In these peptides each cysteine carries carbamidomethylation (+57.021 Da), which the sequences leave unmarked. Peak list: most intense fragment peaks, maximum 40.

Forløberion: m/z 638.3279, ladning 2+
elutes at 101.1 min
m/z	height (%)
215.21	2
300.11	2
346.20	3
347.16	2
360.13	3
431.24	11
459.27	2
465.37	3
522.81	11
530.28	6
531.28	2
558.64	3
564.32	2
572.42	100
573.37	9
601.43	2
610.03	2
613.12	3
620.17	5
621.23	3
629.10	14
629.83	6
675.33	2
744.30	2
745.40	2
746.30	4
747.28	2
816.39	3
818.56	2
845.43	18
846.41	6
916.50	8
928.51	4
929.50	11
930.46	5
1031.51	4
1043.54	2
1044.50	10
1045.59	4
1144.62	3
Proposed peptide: VLDDTMAVADIL
Estimated confidence: high
Other possibilities: none found
Modifications: none
Molecular formula: C55H94N12O20S
Calculated mass: 1274.6428 Da
Bonds covered: 6 of 11
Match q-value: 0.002
Termini: one end was not made by the enzyme
Residues whose order the peaks leave open: V1-M6
Ions assigned:
845.43,b8
629.10,prec-H2O²⁺
431.24,y4
916.50,b9
846.41,b8 iso1
530.28,y5
746.30,b7
1031.51,b10
360.13,y3
1144.62,b11
531.28,y5 iso1
601.43,y6
675.33,b6
300.11,a3
747.28,b7 iso1

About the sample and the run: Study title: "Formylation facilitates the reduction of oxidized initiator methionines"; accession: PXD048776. Sample: Escherichia coli. Recorded for this sample: method: C18 nanoLC, Orbitrap Fusion Lumos, positive mode, DDA CID. Protease for the digest: trypsin. Ion dissociation was performed by CID. Low-resolution MS/MS; allow 0.5 m/z on fragment masses.